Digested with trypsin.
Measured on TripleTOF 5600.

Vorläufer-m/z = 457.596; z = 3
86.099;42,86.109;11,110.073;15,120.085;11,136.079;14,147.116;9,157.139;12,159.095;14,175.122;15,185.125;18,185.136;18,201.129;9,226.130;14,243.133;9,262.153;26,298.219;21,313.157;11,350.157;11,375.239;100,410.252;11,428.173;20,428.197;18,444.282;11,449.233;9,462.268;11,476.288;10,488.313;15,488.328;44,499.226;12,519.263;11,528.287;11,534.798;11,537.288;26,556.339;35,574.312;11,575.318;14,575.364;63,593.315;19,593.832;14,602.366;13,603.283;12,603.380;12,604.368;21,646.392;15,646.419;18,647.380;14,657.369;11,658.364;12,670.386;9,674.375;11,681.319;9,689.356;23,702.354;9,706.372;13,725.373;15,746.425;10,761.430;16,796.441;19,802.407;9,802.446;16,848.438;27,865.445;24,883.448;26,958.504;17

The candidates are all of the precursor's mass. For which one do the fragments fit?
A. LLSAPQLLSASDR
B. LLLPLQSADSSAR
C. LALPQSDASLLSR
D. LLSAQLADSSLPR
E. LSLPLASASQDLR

C, LALPQSDASLLSR. Matched b and y ions: 2 for A, 1 for B, 12 for C, 1 for D and 2 for E.

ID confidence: 99%
Matched peaks: L/I immonium = 86.099, y1 = 175.122, b2 = 185.125, y2 = 262.153, b3 = 298.219, y3 = 375.239, y4 = 488.313, y10-18^2 = 528.287, y10^2 = 537.288, y5 = 575.364, y11^2 = 593.832, y6 = 646.392, b7 = 725.373, y7 = 761.430, y8 = 848.438, b9-18 = 865.445, b9 = 883.448, y9-18 = 958.504